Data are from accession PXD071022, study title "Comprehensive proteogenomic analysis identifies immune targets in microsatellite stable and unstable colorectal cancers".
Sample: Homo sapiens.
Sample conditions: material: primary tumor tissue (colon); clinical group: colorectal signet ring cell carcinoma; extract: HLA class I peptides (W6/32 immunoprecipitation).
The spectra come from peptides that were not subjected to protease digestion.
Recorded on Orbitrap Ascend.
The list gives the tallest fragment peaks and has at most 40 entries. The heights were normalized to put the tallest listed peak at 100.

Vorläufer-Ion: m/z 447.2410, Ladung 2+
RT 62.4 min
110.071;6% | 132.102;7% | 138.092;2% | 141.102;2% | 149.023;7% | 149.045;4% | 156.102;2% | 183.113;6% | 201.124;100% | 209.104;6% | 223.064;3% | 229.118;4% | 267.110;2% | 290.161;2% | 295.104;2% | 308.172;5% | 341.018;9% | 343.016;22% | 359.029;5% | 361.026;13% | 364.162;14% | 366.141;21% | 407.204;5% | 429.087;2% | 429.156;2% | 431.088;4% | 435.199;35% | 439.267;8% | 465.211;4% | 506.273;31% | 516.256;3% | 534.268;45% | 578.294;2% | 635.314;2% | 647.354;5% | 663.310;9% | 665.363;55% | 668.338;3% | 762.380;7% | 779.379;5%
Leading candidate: DLPEHAVL - high
Formula: C40H64N10O13 | Explained intensity: 66% | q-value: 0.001 | Protein match: Heterogeneous nuclear ribonucleoprotein U (HNRNPU, Q00839) | Residues: 627-634 | Protein's organism: Homo sapiens | Precursor neutral mass: 892.467 Da
Marked peaks: 110.071 is H immonium, 132.102 is y1, 201.124 is a2, 209.104 is HA internal, 229.118 is b2, 267.110 is EH internal, 308.172 is HAV internal, 364.162 is PEH internal, 435.199 is PEHA internal, 439.267 is y4, 534.268 is PEHAV internal, 635.314 is a6, 647.354 is y6-H2O, 663.310 is b6, 665.363 is y6, 762.380 is b7